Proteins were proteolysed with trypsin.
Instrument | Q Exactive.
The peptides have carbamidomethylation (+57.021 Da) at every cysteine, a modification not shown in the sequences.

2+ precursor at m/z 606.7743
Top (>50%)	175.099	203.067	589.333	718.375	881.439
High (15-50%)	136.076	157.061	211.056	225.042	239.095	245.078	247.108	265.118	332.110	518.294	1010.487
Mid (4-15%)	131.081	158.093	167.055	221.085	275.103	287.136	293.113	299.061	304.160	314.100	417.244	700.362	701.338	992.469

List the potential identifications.
SDEYEATLER
Match confidence: secure

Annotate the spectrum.
136.076 → Imm-Y
158.093 → y1-NH3
203.067 → b2
245.078 → int DE
265.118 → int EY-CO
275.103 → int EY-H2O
287.136 → y2-NH3
293.113 → int EY
304.160 → y2
314.100 → b3-H2O
332.110 → b3
417.244 → y3
518.294 → y4
589.333 → y5
700.362 → y6-H2O
718.375 → y6
881.439 → y7
992.469 → y8-H2O
1010.487 → y8

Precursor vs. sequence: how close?
Compared with the calculated m/z (606.7726), the error amounts to +2.8 ppm.

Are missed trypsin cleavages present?
No.

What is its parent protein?
ADP/GDP-polyphosphate phosphotransferase (BruAb1_0323, Q57F61), residues 65 to 74.